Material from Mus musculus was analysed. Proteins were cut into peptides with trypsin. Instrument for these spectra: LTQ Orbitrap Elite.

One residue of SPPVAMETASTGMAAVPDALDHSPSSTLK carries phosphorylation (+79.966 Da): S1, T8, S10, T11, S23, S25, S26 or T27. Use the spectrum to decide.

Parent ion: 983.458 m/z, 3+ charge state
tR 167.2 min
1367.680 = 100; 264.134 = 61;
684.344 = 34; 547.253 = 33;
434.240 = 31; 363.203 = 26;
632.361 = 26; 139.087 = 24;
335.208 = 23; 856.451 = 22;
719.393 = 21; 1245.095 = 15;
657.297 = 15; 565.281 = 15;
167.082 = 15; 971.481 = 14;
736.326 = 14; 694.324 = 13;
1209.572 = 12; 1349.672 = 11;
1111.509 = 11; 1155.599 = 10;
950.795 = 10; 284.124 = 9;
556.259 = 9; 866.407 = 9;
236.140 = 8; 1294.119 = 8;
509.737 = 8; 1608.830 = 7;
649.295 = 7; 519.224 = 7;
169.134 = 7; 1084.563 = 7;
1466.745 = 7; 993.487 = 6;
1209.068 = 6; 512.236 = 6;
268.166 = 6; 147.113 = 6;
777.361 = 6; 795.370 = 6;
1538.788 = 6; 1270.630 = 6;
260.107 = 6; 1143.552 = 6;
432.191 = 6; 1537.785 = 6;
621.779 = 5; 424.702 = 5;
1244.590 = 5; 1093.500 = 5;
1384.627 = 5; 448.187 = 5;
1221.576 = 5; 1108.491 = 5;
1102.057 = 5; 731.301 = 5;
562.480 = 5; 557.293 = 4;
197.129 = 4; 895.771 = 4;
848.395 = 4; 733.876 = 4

Checked against y23^2 at 1143.552, y24^2 at 1209.068 and y26^2 at 1294.119: S1 fits, no fit for T8. Compatible with y23^2 at 1143.552, y24^2 at 1209.068 and y26^2 at 1294.119: S1. Not compatible: S10. Take y23^2 at 1143.552, y24^2 at 1209.068 and y26^2 at 1294.119: this evidence fits S1 and not T11. S1 is the site: S[Phospho]PPVAMETASTGMAAVPDALDHSPSSTLK.

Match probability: 0.99
Matched peaks: 147.113: y1, 632.361: y6, 719.393: y7, 856.451: y8, 971.481: y9, 1084.563: y10, 1155.599: y11, 1270.630: y12, 1367.680: y13, 684.344: y13^2, 1466.745: y14, 733.876: y14^2, 1537.785: y15, 1608.830: y16, 1143.552: y23^2, 1209.068: y24^2, 1244.590: y25^2, 1294.119: y26^2, 1349.672: y13-H2O, 167.082: b2-H3PO4, 264.134: b3-H3PO4, 363.203: b4-H3PO4, 434.240: b5-H3PO4, 565.281: b6-H3PO4, 694.324: b7-H3PO4, 795.370: b8-H3PO4, 866.407: b9-H3PO4, 1111.509: b12-H3PO4, 1384.627: b15-H3PO4, 950.795: p-H3PO4^3, 169.134: int PV-CO, 197.129: int PV, 260.107: int GMA, 268.166: int PVA, 284.124: int PDA, 512.236: int PDALD, 649.295: int PDALDH, 1209.572: y24^2 isotope, 1245.095: y25^2 isotope, 1538.788: y15 isotope